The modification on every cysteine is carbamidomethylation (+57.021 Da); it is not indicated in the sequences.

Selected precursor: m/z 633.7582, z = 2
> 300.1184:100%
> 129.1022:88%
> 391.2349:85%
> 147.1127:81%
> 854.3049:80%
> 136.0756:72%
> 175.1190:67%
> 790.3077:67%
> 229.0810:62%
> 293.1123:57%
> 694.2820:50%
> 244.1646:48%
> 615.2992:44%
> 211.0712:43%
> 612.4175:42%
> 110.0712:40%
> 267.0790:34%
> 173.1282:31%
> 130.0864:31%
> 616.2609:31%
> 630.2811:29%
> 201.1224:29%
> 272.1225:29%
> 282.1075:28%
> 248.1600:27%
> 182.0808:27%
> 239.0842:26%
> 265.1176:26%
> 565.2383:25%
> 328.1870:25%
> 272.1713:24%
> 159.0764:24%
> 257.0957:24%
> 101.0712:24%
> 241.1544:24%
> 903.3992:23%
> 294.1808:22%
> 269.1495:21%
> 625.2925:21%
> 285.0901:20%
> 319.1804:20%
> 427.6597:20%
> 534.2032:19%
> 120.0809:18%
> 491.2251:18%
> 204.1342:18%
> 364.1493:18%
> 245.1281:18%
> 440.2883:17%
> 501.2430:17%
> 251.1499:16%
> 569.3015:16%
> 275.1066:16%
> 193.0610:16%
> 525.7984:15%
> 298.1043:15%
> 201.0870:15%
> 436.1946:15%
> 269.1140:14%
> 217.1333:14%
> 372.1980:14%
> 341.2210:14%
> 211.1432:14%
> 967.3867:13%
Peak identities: 175.1190: y1 +R; 436.1946: y3 +NM(ox); 565.2383: y4 +E; 694.2820: y5 +E; 854.3049: y6 +C; 427.6597: y6++; 967.3867: y7 +L; 229.0810: b2 +(ac)-EG; 300.1184: b3 +A; 372.1980: y3-CH4SO; 501.2430: y4-CH4SO; 630.2811: y5-CH4SO; 790.3077: y6-CH4SO; 903.3992: y7-CH4SO; 211.0712: b2-H2O; 282.1075: b3-H2O; 201.0870: a2; 272.1225: a3
Interpretation: (ac)-EGALCEENM(ox)R
Match confidence: more likely than not
Observed mass: 1265.502 Da

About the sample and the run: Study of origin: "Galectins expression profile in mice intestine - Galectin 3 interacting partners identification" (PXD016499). The biological source of the sample is Mus musculus. Jejunum enterocyte lysates (Triton X-100/NP40); lactose-agarose pull-down with on-bead trypsin/LysC digestion, or Gal3-His Ni-NTA pull-down, SDS-PAGE band, in-gel digestion, StageTip desalting; nanoLC-MS/MS on Q Exactive HF-X or Orbitrap Fusion. Recorded for this sample: strain: C57BL/6; material: jejunum enterocytes. Digested with trypsin. Fragmentation used: HCD.